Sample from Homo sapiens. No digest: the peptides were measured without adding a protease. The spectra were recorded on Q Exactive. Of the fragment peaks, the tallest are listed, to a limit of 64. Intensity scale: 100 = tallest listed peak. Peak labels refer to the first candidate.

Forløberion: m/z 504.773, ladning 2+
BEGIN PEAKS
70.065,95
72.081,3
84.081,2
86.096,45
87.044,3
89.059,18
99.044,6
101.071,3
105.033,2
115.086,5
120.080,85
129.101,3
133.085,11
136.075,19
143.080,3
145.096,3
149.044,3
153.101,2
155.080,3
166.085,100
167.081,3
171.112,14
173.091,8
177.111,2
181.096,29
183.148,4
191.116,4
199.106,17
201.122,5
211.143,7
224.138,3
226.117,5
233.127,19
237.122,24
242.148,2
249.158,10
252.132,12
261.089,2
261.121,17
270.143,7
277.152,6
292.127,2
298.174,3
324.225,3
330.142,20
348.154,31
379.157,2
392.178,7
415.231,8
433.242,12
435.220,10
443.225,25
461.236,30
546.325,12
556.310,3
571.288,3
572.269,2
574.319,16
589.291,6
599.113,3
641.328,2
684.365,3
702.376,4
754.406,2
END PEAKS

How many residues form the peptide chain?
A total of 9 residues.

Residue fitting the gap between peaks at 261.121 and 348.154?
Gap: 87.033 | Match: serine (S) | Residue mass: 87.032

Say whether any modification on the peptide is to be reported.
No, none to report.

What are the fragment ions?
y_1 +F	166.085
y_2 +A	237.122
y_4 +PT	435.220
b_2 +PY	261.121
b_3 +S	348.154
b_4 +L	461.236
b_5 +I	574.319
b_3-H2O	330.142
b_4-H2O	443.225
b_5-H2O	556.310
b_7-H2O	754.406
a_2	233.127
a_4	433.242
a_5	546.325
int TA-CO	145.096
int TA-H2O	155.080
int PT-CO	171.112
int TA	173.091
int PT-H2O	181.096
int IP-CO	183.148
int PT	199.106
int SL	201.122
int IP	211.143
int PTA-H2O	252.132
int PTA	270.143
int LIP	324.225
imm(P)	70.065
imm(L/I)	86.096
imm(F)	120.080
imm(Y)	136.075

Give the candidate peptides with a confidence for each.
- PYSLIPTAF	0.99

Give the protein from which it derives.
Ectoderm-neural cortex protein 1 (ENC1, O14682), residues 572 to 580; it is shared, with other genes numbering 1.

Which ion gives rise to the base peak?
You are looking at y_1 at m/z 166.085, which corresponds to the last residue (F), charge 1+.